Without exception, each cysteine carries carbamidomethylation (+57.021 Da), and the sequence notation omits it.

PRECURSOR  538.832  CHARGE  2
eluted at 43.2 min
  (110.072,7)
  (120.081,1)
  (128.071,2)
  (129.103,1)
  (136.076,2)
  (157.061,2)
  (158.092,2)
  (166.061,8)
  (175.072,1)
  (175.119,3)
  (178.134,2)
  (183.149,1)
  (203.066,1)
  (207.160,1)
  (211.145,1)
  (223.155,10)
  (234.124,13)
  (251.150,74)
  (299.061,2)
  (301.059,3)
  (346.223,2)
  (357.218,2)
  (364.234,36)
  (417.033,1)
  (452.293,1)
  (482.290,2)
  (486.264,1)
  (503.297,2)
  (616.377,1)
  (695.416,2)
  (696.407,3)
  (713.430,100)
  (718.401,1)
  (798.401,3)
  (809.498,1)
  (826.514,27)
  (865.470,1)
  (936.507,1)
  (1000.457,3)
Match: LHIPILQSR - confident
Share of listed intensity explained: 84%
Cleavages seen: 6 of 8
From protein: Nucleoside diphosphate-linked moiety X motif 6 (NUDT6, P53370)
Location: 95-103
Taxon: Homo sapiens
Fragment assignments:
713.430 → y6
251.150 → b2
364.234 → b3
826.514 → y7
223.155 → a2
110.072 → Imm-H
696.407 → y6-NH3
175.119 → y1
346.223 → b3-H2O
158.092 → y1-NH3
482.290 → y8++
695.416 → y6-H2O
503.297 → y4
357.218 → y6++
211.145 → int(IP)
183.149 → int(IP-CO)
616.377 → y5
486.264 → y4-NH3

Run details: Species: Homo sapiens. Spectra were acquired by HCD fragmentation.